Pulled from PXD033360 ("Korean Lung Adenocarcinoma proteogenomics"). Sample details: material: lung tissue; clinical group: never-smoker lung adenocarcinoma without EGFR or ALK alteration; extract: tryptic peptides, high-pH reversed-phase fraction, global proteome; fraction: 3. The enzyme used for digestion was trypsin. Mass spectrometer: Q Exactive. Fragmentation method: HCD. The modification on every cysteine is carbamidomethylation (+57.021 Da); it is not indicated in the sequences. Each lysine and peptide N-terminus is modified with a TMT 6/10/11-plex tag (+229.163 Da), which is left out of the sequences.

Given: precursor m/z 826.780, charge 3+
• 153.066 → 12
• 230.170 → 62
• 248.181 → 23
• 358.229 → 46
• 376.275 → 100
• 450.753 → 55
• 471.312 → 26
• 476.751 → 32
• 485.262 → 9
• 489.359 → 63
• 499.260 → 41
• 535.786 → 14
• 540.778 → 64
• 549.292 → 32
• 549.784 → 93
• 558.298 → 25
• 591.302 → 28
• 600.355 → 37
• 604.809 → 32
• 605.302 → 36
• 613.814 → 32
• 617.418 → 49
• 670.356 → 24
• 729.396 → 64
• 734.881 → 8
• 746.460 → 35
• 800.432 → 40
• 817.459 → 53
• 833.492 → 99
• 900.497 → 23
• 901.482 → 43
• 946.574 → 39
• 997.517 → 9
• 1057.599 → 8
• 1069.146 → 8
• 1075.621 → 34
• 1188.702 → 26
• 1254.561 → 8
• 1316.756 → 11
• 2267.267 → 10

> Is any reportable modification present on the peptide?
Yes, it is modified: oxidation on M6.

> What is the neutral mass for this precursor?
The calculation (m/z − 1.00728) × 3 returns 2477.318 Da.

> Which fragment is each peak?
376.28: y1 | 489.36: y2 | 617.42: y3 | 746.46: y4 | 833.49: y5 | 946.57: y6 | 1075.62: y7 | 1188.70: y8 | 1316.76: y9 | 358.23: b1 | 471.31: b2 | 600.36: b3 | 729.40: b4 | 800.43: b5 | 1057.60: y7-H2O | 997.52: b7-CH4SO | 230.17: cleaved tag

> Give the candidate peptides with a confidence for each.
QLEEAM[Oxidation]NTQLELSEQLK
Estimated confidence: 99%